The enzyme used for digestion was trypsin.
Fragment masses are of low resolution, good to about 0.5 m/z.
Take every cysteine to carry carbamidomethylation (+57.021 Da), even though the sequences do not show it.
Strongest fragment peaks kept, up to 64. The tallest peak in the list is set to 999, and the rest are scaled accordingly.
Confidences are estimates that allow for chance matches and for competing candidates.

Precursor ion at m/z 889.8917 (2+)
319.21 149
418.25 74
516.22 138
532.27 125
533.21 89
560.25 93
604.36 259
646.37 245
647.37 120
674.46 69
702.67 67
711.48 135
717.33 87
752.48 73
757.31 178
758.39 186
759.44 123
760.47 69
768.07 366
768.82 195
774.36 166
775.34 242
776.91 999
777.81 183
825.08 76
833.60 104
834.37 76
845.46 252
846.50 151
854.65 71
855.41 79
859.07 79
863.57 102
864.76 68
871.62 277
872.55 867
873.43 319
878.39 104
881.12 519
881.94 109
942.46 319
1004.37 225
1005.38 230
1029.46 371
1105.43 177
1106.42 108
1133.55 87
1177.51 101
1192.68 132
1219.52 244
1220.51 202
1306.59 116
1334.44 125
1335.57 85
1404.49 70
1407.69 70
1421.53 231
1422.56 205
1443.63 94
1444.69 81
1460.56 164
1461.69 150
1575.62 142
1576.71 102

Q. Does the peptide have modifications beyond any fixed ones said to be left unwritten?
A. No modifications to list.

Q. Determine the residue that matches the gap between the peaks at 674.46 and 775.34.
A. gap=100.88; residue=threonine (T); residue mass=101.05

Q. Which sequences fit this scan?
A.
1. LLMSDNTDDQNNVDGK	90%

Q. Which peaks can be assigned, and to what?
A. 319.21 = y3; 418.25 = y4; 532.27 = y5; 646.37 = y6; 774.36 = y7; 1004.37 = y9; 1105.43 = y10; 1219.52 = y11; 1334.44 = y12; 1421.53 = y13; 711.48 = y13^2; 776.91 = y14^2; 833.60 = y15^2; 560.25 = b5; 674.46 = b6; 775.34 = b7; 1005.38 = b9; 1133.55 = b10; 1460.56 = b13; 1575.62 = b14; 1404.49 = y13-NH3; 768.07 = y14-H2O^2; 758.39 = b7-NH3; 1443.63 = b13-NH3; 757.31 = b7-H2O or y7-NH3; 881.12 = prec-H2O^2; 647.37 = y6 isotope; 1106.42 = y10 isotope; 1220.51 = y11 isotope; 1335.57 = y12 isotope; 1422.56 = y13 isotope; 1444.69 = b13-NH3 isotope; 1461.69 = b13 isotope; 1576.71 = b14 isotope

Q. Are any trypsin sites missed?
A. There are none.

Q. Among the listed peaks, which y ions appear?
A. y3, y4, y5, y6, y7, y9, y10, y11, y12, y13, y14 and y15.

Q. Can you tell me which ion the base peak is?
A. You are looking at y14^2 at m/z 776.91, which corresponds to the last 14 residues (MSDNTDDQNNVDGK), charge 2+.